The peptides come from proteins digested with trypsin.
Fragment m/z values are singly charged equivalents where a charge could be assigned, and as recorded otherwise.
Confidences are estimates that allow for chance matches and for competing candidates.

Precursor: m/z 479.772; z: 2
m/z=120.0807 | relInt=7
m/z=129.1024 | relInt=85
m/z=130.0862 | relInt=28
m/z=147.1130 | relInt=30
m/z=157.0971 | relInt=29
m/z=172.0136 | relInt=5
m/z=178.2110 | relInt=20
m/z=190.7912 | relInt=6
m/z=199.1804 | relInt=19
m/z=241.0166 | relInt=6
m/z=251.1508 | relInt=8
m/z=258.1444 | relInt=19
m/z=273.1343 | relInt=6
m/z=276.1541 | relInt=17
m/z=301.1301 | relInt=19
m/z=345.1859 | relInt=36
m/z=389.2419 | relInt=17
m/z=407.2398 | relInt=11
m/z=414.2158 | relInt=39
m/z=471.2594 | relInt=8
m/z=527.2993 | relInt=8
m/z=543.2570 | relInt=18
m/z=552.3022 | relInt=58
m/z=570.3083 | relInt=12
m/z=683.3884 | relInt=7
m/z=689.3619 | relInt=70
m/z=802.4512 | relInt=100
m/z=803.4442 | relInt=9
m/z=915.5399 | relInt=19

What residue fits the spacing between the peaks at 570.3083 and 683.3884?
Spacing 113.0801 -> leucine or isoleucine (L/I), residue mass 113.0841.

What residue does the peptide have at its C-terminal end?
That is lysine (K).

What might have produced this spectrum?
(+43.01)-ILHYLEK - probable

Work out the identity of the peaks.
802.4512: y6
129.1024: a1
689.3619: y5
552.3022: y4
414.2158: int(LHY)
345.1859: y5++
147.1130: y1
157.0971: b1
130.0862: y1-NH3
258.1444: y2-H2O
301.1301: int(HY)
543.2570: int(HYLE)
389.2419: y3
276.1541: y2
570.3083: b4
407.2398: b3
251.1508: int(LH)
527.2993: int(LHYL)
471.2594: parent-NH3++
683.3884: b5
273.1343: int(HY-CO)

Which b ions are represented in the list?
b1, b3, b4 and b5.

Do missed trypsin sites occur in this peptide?
Count: 0.

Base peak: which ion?
Identity of m/z 802.4512: y6 - the last 6 residues (LHYLEK), charge 1+.